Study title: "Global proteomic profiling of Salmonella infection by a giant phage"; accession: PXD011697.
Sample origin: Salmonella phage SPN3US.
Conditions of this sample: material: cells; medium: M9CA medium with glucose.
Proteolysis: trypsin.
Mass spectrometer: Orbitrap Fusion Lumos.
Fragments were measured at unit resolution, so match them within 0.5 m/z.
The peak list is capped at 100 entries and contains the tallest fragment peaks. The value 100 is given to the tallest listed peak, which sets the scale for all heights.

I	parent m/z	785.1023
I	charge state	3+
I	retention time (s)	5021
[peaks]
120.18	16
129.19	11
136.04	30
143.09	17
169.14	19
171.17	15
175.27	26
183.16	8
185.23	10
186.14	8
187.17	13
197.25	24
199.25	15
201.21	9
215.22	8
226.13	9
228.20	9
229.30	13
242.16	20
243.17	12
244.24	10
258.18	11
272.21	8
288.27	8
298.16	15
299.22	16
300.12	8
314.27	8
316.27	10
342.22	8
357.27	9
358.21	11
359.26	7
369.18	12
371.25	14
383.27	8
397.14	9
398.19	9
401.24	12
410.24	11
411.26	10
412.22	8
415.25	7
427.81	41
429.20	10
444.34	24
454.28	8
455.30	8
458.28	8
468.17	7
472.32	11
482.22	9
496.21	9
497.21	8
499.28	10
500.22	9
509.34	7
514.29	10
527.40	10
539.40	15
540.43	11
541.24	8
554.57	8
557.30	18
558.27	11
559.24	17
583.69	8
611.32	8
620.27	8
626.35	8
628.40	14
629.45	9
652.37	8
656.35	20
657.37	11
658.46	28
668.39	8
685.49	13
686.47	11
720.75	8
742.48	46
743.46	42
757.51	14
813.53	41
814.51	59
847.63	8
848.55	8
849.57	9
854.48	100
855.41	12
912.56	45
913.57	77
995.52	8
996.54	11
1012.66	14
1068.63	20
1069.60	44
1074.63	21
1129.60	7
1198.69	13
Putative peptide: GIQEQLK(cam)SGPLAGYPVVDLGVR (prob. 0.70); or GIQE(cam)QLKSGPLAGYPVVDLGVR (prob. 0.05)
Neutral mass: 2352.285 Da
Peaks accounted for under the best match:
136.04  immonium Y
171.17  b2
175.27  y1
299.22  b3
314.27  y3-NH3
410.24  b4-H2O
427.81  b7^2 or y8^2
444.34  y4
509.34  y9^2
559.24  y5
652.37  b6-NH3
658.46  y6
757.51  y7
848.55  b16^2
854.48  b7 or y8
913.57  a8
1074.63  y10